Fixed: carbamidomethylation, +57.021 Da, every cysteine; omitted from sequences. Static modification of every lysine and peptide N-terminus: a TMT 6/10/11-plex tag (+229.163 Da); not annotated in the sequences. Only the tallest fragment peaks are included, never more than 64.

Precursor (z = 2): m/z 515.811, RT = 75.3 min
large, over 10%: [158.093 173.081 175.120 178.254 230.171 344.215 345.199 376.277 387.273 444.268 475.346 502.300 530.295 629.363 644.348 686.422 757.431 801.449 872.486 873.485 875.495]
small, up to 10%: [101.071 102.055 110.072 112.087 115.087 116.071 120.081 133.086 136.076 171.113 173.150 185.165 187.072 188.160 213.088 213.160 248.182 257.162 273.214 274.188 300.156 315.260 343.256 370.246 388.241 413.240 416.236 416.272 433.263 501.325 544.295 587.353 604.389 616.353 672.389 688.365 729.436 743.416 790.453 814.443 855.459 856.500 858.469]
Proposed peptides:
  IADDVLR (0.95)
Theoretical neutral mass: 1029.6021 Da | Protein: Cell division protein FtsZ (ftsZ, B8FT51) | Residues: 185-191 | Protein's organism: Desulfitobacterium hafniense | Residues the ladder does not order: A2-D3
Ions assigned:
112.087	imm R-NH3
158.093	y1-NH3
175.120	y1
230.171	whole tag
315.260	a1
343.256	b1
370.246	y3-NH3
387.273	y3
501.325	a3
502.300	y4
616.353	a4
644.348	b4
688.365	y6
743.416	b5
856.500	b6

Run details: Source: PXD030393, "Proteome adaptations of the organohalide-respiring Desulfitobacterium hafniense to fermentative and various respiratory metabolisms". Species: Desulfitobacterium hafniense DCB-2. Sample details: strain: DCB-2; material: cells; extract: OFF-Gel peptide fraction; fraction: 01. Proteolytic enzyme: trypsin. Instrument used: Orbitrap Fusion Lumos. Fragmentation used: HCD.